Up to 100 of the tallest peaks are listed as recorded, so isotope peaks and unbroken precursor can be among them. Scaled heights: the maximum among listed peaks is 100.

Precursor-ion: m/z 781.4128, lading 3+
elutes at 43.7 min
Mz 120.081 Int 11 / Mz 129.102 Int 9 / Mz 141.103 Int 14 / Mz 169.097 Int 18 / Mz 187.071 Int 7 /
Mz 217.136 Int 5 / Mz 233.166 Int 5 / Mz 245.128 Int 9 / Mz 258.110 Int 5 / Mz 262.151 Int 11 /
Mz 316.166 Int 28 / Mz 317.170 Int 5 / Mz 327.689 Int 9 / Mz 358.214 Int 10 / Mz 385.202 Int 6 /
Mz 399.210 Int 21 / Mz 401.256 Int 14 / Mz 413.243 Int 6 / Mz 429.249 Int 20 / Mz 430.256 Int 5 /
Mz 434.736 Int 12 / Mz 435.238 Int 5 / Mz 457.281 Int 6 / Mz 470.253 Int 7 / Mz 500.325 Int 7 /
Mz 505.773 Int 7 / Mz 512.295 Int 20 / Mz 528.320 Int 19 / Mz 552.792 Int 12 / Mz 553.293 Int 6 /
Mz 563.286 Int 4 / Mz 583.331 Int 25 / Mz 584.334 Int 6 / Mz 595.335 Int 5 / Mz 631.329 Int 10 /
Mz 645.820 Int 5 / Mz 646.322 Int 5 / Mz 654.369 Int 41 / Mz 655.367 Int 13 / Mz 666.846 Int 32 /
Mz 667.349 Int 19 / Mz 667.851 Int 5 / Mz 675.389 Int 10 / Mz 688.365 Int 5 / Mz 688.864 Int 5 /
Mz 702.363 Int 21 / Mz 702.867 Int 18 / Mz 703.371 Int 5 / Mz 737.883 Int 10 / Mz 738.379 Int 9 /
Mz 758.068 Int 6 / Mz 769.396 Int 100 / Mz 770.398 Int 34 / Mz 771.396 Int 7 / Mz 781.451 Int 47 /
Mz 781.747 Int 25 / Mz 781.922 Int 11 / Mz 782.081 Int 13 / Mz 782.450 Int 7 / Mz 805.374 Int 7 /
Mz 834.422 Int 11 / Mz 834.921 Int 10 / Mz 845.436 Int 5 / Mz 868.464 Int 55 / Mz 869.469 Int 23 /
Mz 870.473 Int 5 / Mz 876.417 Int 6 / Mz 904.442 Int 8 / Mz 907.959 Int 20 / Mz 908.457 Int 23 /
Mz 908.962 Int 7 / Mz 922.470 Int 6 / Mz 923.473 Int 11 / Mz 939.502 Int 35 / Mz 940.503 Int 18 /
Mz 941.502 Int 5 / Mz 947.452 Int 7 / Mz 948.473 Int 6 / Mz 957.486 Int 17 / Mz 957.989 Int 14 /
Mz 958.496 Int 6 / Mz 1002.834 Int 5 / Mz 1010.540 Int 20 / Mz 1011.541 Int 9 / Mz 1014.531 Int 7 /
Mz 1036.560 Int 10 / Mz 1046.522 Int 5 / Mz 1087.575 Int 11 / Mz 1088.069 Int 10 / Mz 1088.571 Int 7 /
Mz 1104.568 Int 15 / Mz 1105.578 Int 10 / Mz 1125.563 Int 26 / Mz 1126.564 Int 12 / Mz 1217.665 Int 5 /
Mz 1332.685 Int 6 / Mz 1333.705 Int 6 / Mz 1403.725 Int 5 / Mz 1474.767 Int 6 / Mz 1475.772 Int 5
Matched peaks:
120.08	immonium F
141.10	a_2
169.10	b_2
187.07	internal DA
245.13	y_2-NH3
258.11	internal DAA
262.15	y_2
316.17	b_3
317.17	b_3+i
327.69	y_6²⁺
358.21	internal PFI
385.20	y_7²⁺
399.21	y_3
401.26	a_4
429.25	b_4
430.26	b_4+i
434.74	y_8²⁺
435.24	y_8²⁺+i
457.28	internal PFIV
470.25	y_9²⁺
500.33	a_5
505.77	y_10²⁺
512.30	y_4
528.32	b_5
552.79	b_10²⁺
553.29	b_10²⁺+i
563.29	y_11²⁺
583.33	y_5
584.33	y_5+i
654.37	y_6
655.37	y_6+i
666.85	b_12²⁺
667.35	b_12²⁺+i
667.85	b_12²⁺+2i
675.39	b_6
702.36	b_13²⁺
702.87	b_13²⁺+i
703.37	b_13²⁺+2i
737.88	b_14²⁺
738.38	b_14²⁺+i
769.40	y_7
770.40	y_7+i
771.40	y_7+2i
834.42	y_16²⁺
834.92	y_16²⁺+i
868.46	y_8
869.47	y_8+i
870.47	y_8+2i
907.96	y_17²⁺
908.46	y_17²⁺+i
908.96	y_17²⁺+2i
922.47	y_9-NH3
939.50	y_9
940.50	y_9+i
941.50	y_9+2i
957.49	y_18²⁺
957.99	y_18²⁺+i
958.50	y_18²⁺+2i
1010.54	y_10
1011.54	y_10+i
1087.58	y_20²⁺
1088.07	y_20²⁺+i
1088.57	y_20²⁺+2i
1104.57	b_10
1105.58	b_10+i
1125.56	y_11
1126.56	y_11+i
1217.67	b_11
1332.69	b_12
1403.73	b_13
1474.77	b_14
1475.77	b_14+i
Assignment: APFIVFKDADIDAAVDAALHSR
Confidence: 99%
Modifications: none
Matched intensity: 81%
Bond coverage: 16 of 21
Protein: Lactaldehyde dehydrogenase (Celly_0411, F0RIC0)
Residues: 256-277
Order not shown by the fragments: A1-P2, K7-D10, S21-R22

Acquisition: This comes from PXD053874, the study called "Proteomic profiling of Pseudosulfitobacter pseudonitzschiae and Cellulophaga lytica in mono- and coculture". The study's record names Cellulophaga lytica and Pseudosulfitobacter pseudonitzschiae. Conditions of this sample: material: cells from agar colonies; medium: RMAR agar (1.2% agar). The digesting enzyme was trypsin. Setup: Orbitrap Exploris 480, HCD.